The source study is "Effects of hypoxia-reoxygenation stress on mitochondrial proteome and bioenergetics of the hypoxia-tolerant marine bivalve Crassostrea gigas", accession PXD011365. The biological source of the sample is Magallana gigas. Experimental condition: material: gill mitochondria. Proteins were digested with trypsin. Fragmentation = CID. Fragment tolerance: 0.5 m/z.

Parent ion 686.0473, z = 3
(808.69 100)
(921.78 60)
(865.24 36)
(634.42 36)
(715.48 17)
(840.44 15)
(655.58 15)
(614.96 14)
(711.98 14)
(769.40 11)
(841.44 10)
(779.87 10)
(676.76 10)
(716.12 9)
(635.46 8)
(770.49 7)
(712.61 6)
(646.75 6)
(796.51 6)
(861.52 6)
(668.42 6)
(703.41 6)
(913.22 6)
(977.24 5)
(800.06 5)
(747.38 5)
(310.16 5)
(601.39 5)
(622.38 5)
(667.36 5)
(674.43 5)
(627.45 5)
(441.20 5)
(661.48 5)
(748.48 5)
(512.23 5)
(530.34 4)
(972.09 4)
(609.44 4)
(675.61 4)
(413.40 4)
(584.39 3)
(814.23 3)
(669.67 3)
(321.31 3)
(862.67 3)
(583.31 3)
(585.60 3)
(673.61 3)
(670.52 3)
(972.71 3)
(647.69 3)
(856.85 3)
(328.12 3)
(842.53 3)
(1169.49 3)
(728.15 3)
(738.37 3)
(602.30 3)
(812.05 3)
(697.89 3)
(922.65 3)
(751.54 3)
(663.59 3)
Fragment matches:
310.16: b3-H2O
328.12: b3
441.20: b4
614.96: y17+++
627.45: b6
634.42: y6
635.46: y6 iso1
655.58: b12++
711.98: b13++
715.48: y13++
747.38: y7
779.87: y14++ or b15-H2O++
808.69: y15++
861.52: y8
865.24: y16++
921.78: y17++
972.09: y18++
Assignment: ITLLGEPTEKLNIPGFGEK
Confidence: almost certain
Mods: none
Calculated mass: 2055.1252 Da
Precursor error: -2.5 ppm
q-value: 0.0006
Measured neutral mass: 2055.120 Da